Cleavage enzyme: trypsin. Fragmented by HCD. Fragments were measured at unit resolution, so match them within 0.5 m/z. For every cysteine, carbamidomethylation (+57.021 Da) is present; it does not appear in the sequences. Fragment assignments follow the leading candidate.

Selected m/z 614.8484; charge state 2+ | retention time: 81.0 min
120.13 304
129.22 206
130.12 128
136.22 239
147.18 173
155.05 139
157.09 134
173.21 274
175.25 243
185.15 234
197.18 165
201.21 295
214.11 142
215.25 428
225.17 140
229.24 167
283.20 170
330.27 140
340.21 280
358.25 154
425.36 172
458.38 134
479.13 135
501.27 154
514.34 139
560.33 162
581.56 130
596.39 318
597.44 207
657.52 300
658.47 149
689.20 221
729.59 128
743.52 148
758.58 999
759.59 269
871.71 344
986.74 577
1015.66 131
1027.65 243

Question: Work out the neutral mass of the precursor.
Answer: Using (m/z − 1.00728) × 2, the mass is 1227.682 Da.

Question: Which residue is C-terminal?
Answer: Arginine, written R.

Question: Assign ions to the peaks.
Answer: 175.25 y(1) +R; 657.52 y(6); 758.58 y(7) +T; 871.71 y(8) +I; 986.74 y(9) +D; 358.25 b(3) +EID; 229.24 y(2)-17; 225.17 b(2)-18; 340.21 b(3)-18; 215.25 a(2); 330.27 a(3); 658.47 y(6) 13C; 759.59 y(7) 13C

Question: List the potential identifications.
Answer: EIDITNALIAR (99%)